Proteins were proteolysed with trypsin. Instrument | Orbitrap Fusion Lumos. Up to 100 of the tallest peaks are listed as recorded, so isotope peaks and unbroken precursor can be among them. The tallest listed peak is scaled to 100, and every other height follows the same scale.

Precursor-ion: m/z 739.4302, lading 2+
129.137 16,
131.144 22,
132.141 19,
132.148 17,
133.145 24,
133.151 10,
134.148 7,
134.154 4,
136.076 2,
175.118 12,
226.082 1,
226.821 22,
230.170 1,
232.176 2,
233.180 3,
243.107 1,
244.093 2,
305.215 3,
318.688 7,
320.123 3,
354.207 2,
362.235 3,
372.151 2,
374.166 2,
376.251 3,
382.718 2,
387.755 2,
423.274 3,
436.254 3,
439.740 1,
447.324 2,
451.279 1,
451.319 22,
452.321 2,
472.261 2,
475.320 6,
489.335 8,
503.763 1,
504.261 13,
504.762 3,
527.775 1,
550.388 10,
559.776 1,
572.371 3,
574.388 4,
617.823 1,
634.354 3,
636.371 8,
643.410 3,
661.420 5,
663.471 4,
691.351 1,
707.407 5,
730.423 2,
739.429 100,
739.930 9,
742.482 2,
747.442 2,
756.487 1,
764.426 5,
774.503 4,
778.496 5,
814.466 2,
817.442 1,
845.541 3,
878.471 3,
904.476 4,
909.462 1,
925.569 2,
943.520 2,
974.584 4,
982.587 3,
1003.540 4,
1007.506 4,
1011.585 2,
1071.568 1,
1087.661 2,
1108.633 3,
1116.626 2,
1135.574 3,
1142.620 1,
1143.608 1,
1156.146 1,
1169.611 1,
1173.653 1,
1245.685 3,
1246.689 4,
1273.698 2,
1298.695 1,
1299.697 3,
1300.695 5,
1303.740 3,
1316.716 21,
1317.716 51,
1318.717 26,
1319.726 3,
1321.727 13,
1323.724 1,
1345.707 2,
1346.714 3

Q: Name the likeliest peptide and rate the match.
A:
1) [TMTpro]-GIVSIAELTDR 0.99

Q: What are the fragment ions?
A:
129.137 reporter
131.144 reporter
132.141 reporter
132.148 reporter
133.145 reporter
133.151 reporter
134.148 reporter
134.154 reporter
175.118 y1
305.215 whole tag
362.235 b1
374.166 y3-NH3
447.324 a2
475.320 b2
574.388 b3
643.410 b4-H2O
661.420 b4
730.423 p-H2O^2+
739.429 p^2+
739.930 p^2+ iso1
756.487 b5-H2O
774.503 b5
817.442 y7
845.541 b6
904.476 y8
974.584 b7
1003.540 y9
1087.661 b8
1116.626 y10
1303.740 b10
Further peaks fit a co-eluting peptide: [TMTpro]-ALM[Oxidation]AGNEQVGFDLVK[TMTpro], charge 3, m/z 739.41; its peaks: y1 451.319, b2 489.335, y2 550.388, b3 636.371, y3 663.471, b4 707.407, b5 764.426, y4 778.496, b6 878.471, y5 925.569, y6 982.587, b8 1135.574